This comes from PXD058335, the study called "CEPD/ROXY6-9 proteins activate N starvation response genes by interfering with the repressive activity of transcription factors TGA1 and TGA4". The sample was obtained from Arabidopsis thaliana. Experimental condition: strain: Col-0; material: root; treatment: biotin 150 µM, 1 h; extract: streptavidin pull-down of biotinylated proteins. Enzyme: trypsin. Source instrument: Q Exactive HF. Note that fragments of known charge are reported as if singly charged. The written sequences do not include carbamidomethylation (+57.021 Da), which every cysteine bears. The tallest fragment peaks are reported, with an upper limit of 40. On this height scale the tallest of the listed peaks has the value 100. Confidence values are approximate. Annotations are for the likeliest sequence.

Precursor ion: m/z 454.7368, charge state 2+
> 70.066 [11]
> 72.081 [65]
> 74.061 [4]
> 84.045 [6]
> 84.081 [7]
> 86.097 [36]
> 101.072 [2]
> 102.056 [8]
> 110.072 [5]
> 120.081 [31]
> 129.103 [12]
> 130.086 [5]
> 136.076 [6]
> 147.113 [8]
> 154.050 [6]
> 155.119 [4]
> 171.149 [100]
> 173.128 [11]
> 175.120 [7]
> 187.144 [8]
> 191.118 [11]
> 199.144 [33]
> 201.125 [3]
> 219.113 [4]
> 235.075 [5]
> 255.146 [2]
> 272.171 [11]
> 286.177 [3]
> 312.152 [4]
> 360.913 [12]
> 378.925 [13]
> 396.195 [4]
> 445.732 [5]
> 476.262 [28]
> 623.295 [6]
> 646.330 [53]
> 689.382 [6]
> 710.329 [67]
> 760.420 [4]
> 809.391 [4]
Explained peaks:
70.07 imm. P
72.08 imm. V
120.08 imm. F
171.15 a2
175.12 y1
199.14 b2
235.08 int SM[Oxidation]
255.15 y2-17
272.17 y2
286.18 b3
312.15 y5^2
396.20 y7-18^2
445.73 p-18^2
476.26 y4
623.30 y5
646.33 y6-64
710.33 y6
809.39 y7
Sequences that fit:
- VVSM[Oxidation]GFPR - 99%
Molecular formula: C40H65N11O11S; Calculated mass: 907.4586 Da; Mass error: +0.5 ppm; Explained intensity: 71%; Backbone bonds with an ion: 6 of 7; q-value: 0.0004; Observed mass: 907.459 Da; Order not shown by the fragments: G5-F6